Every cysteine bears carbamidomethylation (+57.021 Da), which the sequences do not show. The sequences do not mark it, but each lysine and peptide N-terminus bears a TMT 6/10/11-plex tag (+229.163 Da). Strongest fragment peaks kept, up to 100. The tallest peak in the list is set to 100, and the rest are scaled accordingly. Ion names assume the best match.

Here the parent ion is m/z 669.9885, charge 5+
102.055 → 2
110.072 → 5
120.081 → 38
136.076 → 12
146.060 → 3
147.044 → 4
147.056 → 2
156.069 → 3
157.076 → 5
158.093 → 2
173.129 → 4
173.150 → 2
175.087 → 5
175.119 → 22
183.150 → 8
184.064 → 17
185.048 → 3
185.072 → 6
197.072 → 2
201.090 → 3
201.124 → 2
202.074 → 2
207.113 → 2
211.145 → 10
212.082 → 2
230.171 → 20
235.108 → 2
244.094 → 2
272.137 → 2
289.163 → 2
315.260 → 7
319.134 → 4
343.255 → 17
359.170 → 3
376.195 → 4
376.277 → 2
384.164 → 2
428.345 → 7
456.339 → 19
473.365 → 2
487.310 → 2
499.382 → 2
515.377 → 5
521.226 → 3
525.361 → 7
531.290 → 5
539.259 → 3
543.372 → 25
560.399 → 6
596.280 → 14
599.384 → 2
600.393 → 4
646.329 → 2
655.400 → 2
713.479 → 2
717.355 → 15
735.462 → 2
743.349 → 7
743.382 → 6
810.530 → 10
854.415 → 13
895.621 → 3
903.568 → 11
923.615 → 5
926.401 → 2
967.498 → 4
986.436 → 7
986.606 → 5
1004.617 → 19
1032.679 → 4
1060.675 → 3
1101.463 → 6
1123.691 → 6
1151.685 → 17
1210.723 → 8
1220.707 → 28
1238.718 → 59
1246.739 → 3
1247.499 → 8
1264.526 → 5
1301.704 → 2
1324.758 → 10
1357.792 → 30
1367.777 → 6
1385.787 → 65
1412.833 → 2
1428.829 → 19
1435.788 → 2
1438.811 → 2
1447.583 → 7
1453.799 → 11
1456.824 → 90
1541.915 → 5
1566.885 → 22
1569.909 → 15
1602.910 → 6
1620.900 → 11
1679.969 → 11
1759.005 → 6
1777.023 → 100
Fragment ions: 102.055 imm(E), 110.072 imm(H), 120.081 imm(F), 158.093 y1-NH3, 175.119 y1, 183.150 internal IP-CO, 201.090 y3-NH3++, 207.113 internal FS-CO, 211.145 internal IP, 230.171 intact tag, 235.108 internal FS, 244.094 internal QD, 272.137 y2-H2O, 487.310 internal EK, 531.290 y4, 600.393 internal IEK, 713.479 internal LIEK, 717.355 y6, 810.530 internal PLIEK, 854.415 y7, 903.568 b5, 923.615 internal PLIEKL, 967.498 y8, 986.606 b6-H2O, 1004.617 b6, 1123.691 a7, 1151.685 b7, 1210.723 a8, 1220.707 b8-H2O, 1238.718 b8, 1324.758 y9, 1357.792 a9, 1367.777 b9-H2O, 1385.787 b9, 1428.829 a10, 1435.788 y10-H2O, 1438.811 b10-H2O, 1453.799 y10, 1456.824 b10, 1541.915 a11, 1566.885 y11, 1569.909 b11, 1679.969 y12, 1759.005 y13-H2O, 1777.023 y13
Ranked matches: {"TGTGKTFSFAIPLIEKLHGELQDR": "99%"}
PTMs: only the fixed ones | Molecular formula: C144[13C]12H252N35[15N]3O42 | Calculated monoisotopic mass: 3344.9065 Da | Precursor error: -0.1 ppm | Cleavages seen: 16 of 23 | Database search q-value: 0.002 | Protein: Nucleolar RNA helicase 2 (DDX21, Q9NR30) | Protein positions: 232-255 | Precursor neutral mass: 3344.906 Da | Stretches of unproven order: T1-K5, G19-E20, L21-D23

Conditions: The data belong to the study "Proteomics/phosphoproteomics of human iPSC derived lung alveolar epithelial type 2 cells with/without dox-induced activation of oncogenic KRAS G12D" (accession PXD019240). The biological material was derived from Homo sapiens. Proteolysis was carried out with trypsin. The spectra were recorded on Q Exactive HF-X. The peak lists were processed by MaxQuant, which moves fragments of known charge to their 1+ m/z.